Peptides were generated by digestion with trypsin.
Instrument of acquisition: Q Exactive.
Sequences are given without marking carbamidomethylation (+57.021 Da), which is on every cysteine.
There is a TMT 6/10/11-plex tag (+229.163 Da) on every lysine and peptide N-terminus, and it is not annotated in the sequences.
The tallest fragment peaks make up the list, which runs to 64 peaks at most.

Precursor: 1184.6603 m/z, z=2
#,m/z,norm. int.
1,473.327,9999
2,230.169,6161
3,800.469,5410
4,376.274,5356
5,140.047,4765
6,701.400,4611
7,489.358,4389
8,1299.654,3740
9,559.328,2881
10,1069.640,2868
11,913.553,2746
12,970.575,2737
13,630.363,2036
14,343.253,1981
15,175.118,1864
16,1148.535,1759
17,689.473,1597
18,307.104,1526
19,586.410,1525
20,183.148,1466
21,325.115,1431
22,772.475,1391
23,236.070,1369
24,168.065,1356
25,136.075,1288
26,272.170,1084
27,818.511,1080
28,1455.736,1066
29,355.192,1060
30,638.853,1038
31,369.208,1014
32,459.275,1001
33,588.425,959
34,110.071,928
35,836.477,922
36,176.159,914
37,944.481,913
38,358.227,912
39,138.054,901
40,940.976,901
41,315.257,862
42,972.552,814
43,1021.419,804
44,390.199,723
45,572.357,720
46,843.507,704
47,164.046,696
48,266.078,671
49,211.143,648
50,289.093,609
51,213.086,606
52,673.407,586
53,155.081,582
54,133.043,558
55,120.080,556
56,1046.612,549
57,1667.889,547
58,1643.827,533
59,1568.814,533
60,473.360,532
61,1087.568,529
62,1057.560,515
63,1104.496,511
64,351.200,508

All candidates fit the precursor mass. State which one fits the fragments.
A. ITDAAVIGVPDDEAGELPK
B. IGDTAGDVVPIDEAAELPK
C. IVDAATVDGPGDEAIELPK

A, that is, ITDAAVIGVPDDEAGELPK.

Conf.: very likely, 90%
Peak assignments: 183.148 = int(LP-CO), 211.143 = int(LP), 213.086 = int(PD), 230.169 = intact tag, 315.257 = a1, 343.253 = b1, 376.274 = y1, 473.327 = y2, 559.328 = b3, 586.410 = y3, 630.363 = b4, 673.407 = a5, 701.400 = b5, 772.475 = y5, 800.469 = b6, 843.507 = y6, 913.553 = b7, 970.575 = b8, 972.552 = y7, 1069.640 = b9, 1087.568 = y8, 1299.654 = y10, 1455.736 = y12, 1568.814 = y13, 1667.889 = y14